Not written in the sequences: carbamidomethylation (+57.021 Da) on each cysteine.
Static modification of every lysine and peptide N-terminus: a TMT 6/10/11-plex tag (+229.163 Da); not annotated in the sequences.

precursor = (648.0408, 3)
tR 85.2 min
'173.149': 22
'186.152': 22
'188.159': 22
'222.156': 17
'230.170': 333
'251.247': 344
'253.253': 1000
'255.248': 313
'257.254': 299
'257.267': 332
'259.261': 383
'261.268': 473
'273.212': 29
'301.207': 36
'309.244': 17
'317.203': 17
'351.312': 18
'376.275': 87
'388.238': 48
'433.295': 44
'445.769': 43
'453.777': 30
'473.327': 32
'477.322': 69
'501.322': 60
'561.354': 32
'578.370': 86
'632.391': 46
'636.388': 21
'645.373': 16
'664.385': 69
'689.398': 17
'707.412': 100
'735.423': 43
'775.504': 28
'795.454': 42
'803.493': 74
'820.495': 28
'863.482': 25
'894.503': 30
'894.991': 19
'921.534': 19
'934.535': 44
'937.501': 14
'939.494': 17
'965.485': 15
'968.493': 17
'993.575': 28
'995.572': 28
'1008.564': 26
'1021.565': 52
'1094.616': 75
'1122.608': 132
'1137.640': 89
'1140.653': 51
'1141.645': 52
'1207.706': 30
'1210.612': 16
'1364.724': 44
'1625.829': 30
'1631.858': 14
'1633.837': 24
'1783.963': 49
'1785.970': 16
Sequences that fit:
1. SKEMSTIETTK	very high
Elemental formula: C75[13C]12H151N16[15N]3O27S | Precursor mass error: -2.9 ppm | Share of listed intensity explained: 23% | Cleavages seen: 9 of 10 | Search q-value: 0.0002 | Protein: Major vault protein (MGAL_10B062589, A0A8B6C847) | Species: Mytilus galloprovincialis | Neutral mass: 1941.101 Da
Peak annotations: 230.17 [cleaved tag], 1122.61 [b6], 707.41 [y4], 376.28 [y1], 578.37 [y3], 1094.62 [a6], 803.49 [b3], 477.32 [y2], 1021.57 [b5], 1364.72 [b8], 934.54 [b4], 561.35 [y3-NH3], 993.58 [a5], 775.50 [a3], 820.50 [y5], 1008.56 [y7], 921.53 [y6], 689.40 [y4-H2O], 317.20 [b1]
Probable co-eluting peptide: ASLYAQGK (2+, m/z 648.39): 388.24 [b2], 433.30 [y2], 501.32 [b3], 632.39 [y4], 664.39 [b4], 795.45 [y5]

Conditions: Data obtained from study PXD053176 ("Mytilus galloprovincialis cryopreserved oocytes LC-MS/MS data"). In terms of species, the sample is from Mytilus galloprovincialis. Recorded for this sample: material: oocytes; multiplexed conditions: seawater control, DMSO 1.5 M, ethylene glycol 1.5 M, each cryoprotectant with flash freezing or monitored slow freezing; fraction: 5. Protease used: trypsin. Tandem mass spectra were obtained on LTQ Orbitrap Elite.